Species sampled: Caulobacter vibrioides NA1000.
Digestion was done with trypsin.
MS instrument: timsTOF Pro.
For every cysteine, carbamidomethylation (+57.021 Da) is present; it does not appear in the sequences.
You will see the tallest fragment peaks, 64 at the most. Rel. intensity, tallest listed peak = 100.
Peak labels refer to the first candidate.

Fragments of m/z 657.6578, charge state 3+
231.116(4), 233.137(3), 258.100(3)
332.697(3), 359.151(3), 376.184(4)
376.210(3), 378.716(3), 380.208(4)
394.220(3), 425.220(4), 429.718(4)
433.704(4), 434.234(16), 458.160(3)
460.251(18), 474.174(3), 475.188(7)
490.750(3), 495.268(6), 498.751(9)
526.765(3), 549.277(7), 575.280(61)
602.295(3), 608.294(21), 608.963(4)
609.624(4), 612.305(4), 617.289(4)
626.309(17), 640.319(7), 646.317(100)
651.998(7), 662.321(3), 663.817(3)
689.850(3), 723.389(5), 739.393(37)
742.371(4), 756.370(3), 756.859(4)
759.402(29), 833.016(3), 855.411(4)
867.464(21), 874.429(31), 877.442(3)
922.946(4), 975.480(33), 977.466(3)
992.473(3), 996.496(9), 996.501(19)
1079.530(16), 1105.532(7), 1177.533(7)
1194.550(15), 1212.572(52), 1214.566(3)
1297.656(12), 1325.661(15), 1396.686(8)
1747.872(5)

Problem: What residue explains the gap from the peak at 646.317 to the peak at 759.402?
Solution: The gap comes to 113.085. The residue that fits is leucine or isoleucine (L/I), residue mass 113.084.

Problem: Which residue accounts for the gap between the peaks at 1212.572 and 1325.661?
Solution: That is a gap of 113.089, so it matches leucine or isoleucine (L/I) (residue mass 113.084).

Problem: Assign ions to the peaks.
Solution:
b3-H2O	376.210
y7^2	380.208
b3	394.220
b7-H2O^2	425.220
b7^2	434.234
y4	460.251
b4	495.268
b8^2	498.751
b9^2	549.277
y5	575.280
b5-H2O	608.294
b5	626.309
y6	646.317
b12-H2O^2	689.850
b6	739.393
y7-NH3	742.371
b13^2	756.370
y7	759.402
b7	867.464
y8	874.429
y9	975.480
b8	996.496
b9-H2O	1079.530
b10-H2O	1194.550
b10	1212.572
y11-H2O	1214.566
a11	1297.656
b11	1325.661
b12	1396.686

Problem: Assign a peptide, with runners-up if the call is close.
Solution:
- KHQTMIQETDLADIDGR: 99%